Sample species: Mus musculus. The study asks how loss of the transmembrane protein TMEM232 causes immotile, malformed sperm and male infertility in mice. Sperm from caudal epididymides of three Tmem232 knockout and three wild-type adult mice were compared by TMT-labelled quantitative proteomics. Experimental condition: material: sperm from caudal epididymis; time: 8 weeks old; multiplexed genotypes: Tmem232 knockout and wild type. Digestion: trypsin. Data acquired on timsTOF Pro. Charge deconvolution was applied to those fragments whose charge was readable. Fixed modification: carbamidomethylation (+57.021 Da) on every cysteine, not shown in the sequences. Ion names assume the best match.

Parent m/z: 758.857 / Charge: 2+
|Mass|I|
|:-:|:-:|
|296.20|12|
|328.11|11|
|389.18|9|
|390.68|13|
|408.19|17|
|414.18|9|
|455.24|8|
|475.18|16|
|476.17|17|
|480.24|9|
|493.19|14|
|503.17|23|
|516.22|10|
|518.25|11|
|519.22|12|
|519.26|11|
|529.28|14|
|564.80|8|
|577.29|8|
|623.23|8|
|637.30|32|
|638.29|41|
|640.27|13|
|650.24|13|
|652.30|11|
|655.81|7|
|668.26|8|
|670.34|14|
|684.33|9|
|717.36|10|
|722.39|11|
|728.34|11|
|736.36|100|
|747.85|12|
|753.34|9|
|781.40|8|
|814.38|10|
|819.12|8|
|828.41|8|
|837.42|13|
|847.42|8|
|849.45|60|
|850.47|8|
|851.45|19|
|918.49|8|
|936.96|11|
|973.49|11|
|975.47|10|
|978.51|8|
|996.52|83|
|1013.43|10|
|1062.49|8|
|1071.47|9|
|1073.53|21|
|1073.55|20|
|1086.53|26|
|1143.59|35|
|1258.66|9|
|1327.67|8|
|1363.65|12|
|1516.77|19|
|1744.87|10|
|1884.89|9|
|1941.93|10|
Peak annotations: y3 +TCK at 408.19, y5 +TQ at 637.30, y6 +V at 736.36, y7 +I at 849.45, y8 +F at 996.52, y9 +F at 1143.59, b5 at 668.26, y4-H2O at 518.25, y4-NH3 at 519.22, y8-H2O at 978.51, b4-H2O at 503.17, b5-H2O at 650.24
Call: EN(deam)EFFIVTQTCK
Assignment confidence: 0.95
Mods: deamidation on N2
Calculated mass: 1515.6915 Da
Share of listed intensity explained: 39%
Backbone bonds with an ion: 6 of 11
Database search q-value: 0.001
Protein's organism: Mus musculus
Observed mass: 1515.699 Da
Residues whose order the peaks leave open: E1-E3, T8-Q9, T10-K12